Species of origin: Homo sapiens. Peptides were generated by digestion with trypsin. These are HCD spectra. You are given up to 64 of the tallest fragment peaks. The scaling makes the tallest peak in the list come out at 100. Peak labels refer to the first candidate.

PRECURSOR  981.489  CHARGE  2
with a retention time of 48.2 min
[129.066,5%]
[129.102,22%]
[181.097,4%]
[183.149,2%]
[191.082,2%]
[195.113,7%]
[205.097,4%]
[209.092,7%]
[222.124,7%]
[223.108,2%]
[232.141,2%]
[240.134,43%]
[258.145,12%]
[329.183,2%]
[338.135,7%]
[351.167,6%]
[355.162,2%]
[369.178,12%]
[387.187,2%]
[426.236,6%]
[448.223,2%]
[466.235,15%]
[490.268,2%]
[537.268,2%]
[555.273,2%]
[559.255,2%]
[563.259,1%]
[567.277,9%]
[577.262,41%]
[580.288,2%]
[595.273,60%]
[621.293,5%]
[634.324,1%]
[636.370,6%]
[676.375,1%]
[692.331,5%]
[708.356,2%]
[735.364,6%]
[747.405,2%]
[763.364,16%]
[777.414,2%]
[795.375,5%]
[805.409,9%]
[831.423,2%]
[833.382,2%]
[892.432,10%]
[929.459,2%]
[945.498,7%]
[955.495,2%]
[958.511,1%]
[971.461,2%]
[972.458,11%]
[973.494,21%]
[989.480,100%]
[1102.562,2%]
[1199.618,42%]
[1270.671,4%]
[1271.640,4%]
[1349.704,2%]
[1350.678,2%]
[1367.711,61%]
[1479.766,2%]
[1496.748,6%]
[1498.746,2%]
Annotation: a2 (181.097), b2-H2O (191.082), int. PP (195.113), int. FG (205.097), b2 (209.092), y2 (232.141), int. EK-H2O (240.134), int. EK (258.145), b3 (338.135), int. EKE-H2O (369.178), int. EKE (387.187), int. KEPA (426.236), b4-H2O (448.223), b4 (466.235), y5-NH3 (563.259), a5 (567.277), b5-H2O (577.262), y5 (580.288), b5 (595.273), b6 (692.331), y6 (708.356), b7 (763.364), y7 (795.375), y8 (892.432), b9-H2O (955.495), y9-H2O (971.461), y9-NH3 (972.458), b9 (973.494), y9 (989.480), y10 (1102.562), y11 (1199.618), y12 (1270.671), y13-H2O (1349.704), y13-NH3 (1350.678), y13 (1367.711), b14 (1496.748)
Putative peptide: (-17.03)-QPEKEPAPLPPSQNSFGR - 0.99
Modifications: cyclisation to pyroglutamate on the N-terminus
Species: Homo sapiens
Order taken from the database: Q1-P2, S15-F16, G17-R18